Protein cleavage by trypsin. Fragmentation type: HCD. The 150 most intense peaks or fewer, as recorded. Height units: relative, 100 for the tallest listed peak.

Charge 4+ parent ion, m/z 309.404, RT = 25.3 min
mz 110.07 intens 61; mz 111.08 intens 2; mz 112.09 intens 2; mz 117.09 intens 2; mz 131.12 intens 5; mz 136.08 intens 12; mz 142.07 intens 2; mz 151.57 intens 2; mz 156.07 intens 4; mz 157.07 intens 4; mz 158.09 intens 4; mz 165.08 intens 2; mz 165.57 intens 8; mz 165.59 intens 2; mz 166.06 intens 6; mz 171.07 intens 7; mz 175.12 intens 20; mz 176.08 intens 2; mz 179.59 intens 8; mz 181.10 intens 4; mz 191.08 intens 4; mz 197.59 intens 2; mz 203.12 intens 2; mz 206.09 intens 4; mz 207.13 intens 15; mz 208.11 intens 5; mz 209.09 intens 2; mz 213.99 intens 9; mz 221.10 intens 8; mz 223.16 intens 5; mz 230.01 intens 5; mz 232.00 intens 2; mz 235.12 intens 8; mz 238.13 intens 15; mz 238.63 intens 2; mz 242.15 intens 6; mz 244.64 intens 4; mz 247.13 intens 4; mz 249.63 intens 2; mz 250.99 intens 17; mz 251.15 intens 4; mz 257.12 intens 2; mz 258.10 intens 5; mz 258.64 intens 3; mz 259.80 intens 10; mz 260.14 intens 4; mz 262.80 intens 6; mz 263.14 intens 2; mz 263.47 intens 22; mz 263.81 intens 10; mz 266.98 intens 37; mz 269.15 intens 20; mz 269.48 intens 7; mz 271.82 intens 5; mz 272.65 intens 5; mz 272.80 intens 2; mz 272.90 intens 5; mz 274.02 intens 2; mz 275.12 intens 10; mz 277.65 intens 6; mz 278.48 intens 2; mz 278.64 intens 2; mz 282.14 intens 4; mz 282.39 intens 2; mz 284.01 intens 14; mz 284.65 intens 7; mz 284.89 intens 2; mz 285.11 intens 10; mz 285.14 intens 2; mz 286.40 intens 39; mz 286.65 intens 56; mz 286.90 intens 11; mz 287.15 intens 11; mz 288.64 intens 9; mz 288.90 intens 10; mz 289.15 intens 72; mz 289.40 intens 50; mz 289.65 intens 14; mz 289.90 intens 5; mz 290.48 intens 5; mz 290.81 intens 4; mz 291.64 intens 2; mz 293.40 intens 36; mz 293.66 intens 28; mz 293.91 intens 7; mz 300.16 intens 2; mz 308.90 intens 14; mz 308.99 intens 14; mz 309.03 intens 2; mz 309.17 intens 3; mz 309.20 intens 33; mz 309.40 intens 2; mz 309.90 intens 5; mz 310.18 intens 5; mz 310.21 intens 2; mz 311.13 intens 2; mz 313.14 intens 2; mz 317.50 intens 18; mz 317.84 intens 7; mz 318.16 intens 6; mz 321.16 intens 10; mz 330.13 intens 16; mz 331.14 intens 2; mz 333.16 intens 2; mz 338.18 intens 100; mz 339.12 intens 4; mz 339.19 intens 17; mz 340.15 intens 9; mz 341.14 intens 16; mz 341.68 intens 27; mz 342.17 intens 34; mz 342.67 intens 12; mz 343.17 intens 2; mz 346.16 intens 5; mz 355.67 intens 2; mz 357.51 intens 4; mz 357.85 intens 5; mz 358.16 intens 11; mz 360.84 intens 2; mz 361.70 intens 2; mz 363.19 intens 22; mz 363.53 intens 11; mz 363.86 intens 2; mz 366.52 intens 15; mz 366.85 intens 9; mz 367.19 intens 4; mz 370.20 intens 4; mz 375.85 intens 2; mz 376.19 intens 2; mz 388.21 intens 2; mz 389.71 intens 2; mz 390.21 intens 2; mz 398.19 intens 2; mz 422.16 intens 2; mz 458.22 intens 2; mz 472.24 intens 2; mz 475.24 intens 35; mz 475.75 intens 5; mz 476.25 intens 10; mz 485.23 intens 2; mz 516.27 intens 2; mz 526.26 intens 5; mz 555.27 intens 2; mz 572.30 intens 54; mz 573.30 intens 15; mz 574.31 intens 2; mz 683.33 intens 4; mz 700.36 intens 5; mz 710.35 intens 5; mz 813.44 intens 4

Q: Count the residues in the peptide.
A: 9 residues in total.

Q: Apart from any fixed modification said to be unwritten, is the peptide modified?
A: Yes; oxidation on M1.

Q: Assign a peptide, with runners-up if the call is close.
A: M[Oxidation]HHIQPHYR [very strong, 99%]

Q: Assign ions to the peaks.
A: y2 (338.18), immonium H (110.07), y4^2 (286.65), y4 (572.30), precursor-CH4SO^4 (293.40), y3 (475.24), y5-NH3^2 (342.17), precursor-CH4SO^4+i (293.66), y8^3 (363.19), y1 (175.12), y7^3 (317.50), y2+i (339.19), y4+i (573.30), y3^2 (238.13), y5-NH3^2+i (342.67), immonium Y (136.08), y4^2+i (287.15), b3-CH4SO (358.16), y8^3+i (363.53), y3+i (476.25), y2-NH3 (321.16), b2-CH4SO (221.10), precursor-CH4SO^4+2i (293.91), y7^3+i (317.84), y8^4 (272.65), y6^3 (271.82), y7^2 (475.75), y5 (700.36), y8^4+i (272.90), y5-NH3 (683.33), y1-NH3 (158.09), y6 (813.44), immonium H+i (111.08), precursor^4 (309.40), internal-HHIQ (516.27), b3 (422.16), y4-NH3 (555.27), y3^2+i (238.63), internal-HHI (388.21), y4+2i (574.31), y5-NH3^2+2i (343.17), y8^3+2i (363.86), y3-NH3 (458.22), immonium R-NH3 (112.09)